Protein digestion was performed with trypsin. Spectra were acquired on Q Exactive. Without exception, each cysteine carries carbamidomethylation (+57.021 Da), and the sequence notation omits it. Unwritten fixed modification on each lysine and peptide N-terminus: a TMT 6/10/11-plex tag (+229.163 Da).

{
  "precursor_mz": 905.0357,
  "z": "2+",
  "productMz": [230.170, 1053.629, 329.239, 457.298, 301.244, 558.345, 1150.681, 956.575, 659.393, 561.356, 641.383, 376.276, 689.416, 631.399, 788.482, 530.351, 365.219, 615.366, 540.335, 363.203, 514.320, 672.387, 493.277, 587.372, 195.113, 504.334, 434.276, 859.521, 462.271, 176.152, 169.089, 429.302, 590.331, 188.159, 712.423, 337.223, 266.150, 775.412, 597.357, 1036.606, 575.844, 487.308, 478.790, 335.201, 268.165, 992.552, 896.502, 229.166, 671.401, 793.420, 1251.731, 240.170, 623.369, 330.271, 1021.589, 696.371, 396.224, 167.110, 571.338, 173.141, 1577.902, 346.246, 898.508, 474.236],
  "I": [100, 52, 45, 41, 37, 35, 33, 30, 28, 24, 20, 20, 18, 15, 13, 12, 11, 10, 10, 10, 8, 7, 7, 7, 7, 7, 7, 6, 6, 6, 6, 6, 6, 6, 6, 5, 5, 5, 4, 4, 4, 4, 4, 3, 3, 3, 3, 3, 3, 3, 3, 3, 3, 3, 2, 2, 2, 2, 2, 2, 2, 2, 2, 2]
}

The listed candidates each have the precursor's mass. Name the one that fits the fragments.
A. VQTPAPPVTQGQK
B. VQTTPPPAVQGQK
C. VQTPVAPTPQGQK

It is B, VQTTPPPAVQGQK. The b and y ion matches total 8 for A, 17 for B and 8 for C.

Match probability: 0.99
Ion assignments: {"int. PP": 195.113, "whole tag": 230.170, "int. PPA": 266.150, "int. PAV": 268.165, "a1": 301.244, "b1": 329.239, "int. PPPA": 363.203, "int. PPAV": 365.219, "y1": 376.276, "int. PAVQ": 396.224, "a2": 429.302, "b2": 457.298, "int. PPPAV": 462.271, "y7^2": 478.790, "y2-NH3": 487.308, "int. PPAVQ": 493.277, "y2": 504.334, "a3": 530.351, "b3-H2O": 540.335, "b3": 558.345, "y3": 561.356, "y9^2": 575.844, "int. PPPAVQ": 590.331, "a4": 631.399, "b4-H2O": 641.383, "b4": 659.393, "y4-H2O": 671.401, "y4-NH3": 672.387, "y4": 689.416, "y5": 788.482, "y6": 859.521, "y7": 956.575, "b8": 1021.589, "y8-NH3": 1036.606, "y8": 1053.629, "y9": 1150.681, "y10": 1251.731}